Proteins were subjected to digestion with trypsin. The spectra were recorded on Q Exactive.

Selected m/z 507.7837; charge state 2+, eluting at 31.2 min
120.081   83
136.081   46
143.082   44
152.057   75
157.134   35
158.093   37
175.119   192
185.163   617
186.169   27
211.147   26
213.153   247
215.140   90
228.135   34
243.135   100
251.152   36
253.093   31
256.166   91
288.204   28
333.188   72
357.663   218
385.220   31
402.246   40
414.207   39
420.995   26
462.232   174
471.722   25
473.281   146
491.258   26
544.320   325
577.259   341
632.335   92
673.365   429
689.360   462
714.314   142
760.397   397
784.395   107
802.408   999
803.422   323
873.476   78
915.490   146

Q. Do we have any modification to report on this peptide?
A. No modifications to list.

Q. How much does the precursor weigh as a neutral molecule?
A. 1013.553 Da, from (m/z − 1.00728) × 2.

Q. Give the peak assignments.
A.
m/z 143.082: AA internal
m/z 158.093: y1-17
m/z 175.119: y1
m/z 185.163: a2
m/z 215.140: LE-28 internal
m/z 228.135: NI internal
m/z 243.135: LE internal
m/z 288.204: y2
m/z 385.220: y3-17
m/z 402.246: y3
m/z 473.281: y4
m/z 544.320: y5
m/z 673.365: y6
m/z 784.395: y7-18
m/z 802.408: y7
m/z 915.490: y8

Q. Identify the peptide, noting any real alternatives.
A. VLEEAANIR - confident, 99%